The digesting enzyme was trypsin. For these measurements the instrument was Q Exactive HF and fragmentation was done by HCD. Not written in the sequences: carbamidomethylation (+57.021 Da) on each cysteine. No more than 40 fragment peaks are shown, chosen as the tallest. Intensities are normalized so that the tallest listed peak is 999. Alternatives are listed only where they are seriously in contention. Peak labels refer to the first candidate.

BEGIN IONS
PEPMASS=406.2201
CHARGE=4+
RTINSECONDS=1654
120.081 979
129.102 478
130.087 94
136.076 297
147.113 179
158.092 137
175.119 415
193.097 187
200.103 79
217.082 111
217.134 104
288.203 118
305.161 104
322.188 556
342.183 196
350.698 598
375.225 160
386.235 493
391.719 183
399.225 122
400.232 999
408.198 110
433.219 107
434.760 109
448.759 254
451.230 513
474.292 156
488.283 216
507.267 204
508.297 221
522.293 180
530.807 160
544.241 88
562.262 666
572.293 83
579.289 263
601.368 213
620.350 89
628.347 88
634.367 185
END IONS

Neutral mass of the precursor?
Mass (neutral) 1620.851 Da, computed as (m/z − 1.00728) × 4.

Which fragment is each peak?
175.119 y1 +R | 322.188 y2 +F | 451.230 y3 +E | 579.289 y4 +Q | 350.698 b6++ | 400.232 b7++ +V | 448.759 b8++ +P | 522.293 b9++ +F | 158.092 y1-NH3 | 305.161 y2-NH3 | 433.219 y3-H2O | 562.262 y4-NH3 | 342.183 b6-NH3++ | 391.719 b7-NH3++ | 120.081 F immonium

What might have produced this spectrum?
KGFPNRVPFQEFR, probability 99%

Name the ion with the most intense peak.
What appears at m/z 400.232 is b7++, namely the first 7 residues (KGFPNRV), charge 2+.

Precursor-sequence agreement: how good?
The calculated m/z equals 406.2204; accordingly, the error equals -0.7 ppm.